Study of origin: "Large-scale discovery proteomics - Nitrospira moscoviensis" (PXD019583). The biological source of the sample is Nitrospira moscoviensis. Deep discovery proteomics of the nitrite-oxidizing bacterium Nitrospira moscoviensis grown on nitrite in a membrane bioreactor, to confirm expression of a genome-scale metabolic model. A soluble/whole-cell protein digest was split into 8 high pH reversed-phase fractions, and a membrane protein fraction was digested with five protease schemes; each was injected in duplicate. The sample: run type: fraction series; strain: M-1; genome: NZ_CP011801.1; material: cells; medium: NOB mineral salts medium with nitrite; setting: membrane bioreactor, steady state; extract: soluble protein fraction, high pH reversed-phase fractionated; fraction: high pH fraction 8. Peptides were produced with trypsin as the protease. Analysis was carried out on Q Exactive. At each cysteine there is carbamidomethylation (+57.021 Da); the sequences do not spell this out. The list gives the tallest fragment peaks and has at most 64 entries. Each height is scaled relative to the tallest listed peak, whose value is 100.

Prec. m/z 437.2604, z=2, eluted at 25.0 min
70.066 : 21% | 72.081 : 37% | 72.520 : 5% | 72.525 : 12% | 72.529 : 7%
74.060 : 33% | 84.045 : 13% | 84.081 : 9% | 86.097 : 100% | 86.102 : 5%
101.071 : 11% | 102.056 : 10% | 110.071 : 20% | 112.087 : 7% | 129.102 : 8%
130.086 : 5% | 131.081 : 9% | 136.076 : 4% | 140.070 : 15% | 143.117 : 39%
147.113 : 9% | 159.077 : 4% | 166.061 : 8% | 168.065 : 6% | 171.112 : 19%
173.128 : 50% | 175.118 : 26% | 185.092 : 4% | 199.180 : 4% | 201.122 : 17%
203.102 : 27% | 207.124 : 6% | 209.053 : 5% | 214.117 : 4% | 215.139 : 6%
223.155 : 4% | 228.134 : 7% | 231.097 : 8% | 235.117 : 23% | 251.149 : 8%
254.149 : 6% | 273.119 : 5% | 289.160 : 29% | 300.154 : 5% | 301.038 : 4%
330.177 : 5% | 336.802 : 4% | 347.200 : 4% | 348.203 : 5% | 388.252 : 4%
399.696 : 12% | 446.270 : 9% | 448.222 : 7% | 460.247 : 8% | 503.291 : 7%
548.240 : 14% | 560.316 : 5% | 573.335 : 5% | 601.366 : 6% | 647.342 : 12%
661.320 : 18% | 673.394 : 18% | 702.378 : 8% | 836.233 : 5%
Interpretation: TVLNVTAR
Estimated confidence: 99%
Alternatives: -
Modified residues: none
What each peak is:
m/z 86.097: imm(L/I)
m/z 173.128: a(2)
m/z 72.081: imm(V)
m/z 74.060: a(1)
m/z 175.118: y(1)
m/z 673.394: y(6)
m/z 201.122: b(2)
m/z 446.270: y(4)
m/z 112.087: imm(R-NH3)
m/z 560.316: y(5)
m/z 330.177: y(3)-NH3
m/z 347.200: y(3)
Probably co-isolated: AVEIAVDR [z=2] - b(2) 171.112, b(3) 300.154, y(4) 460.247, y(5) 573.335, y(6) 702.378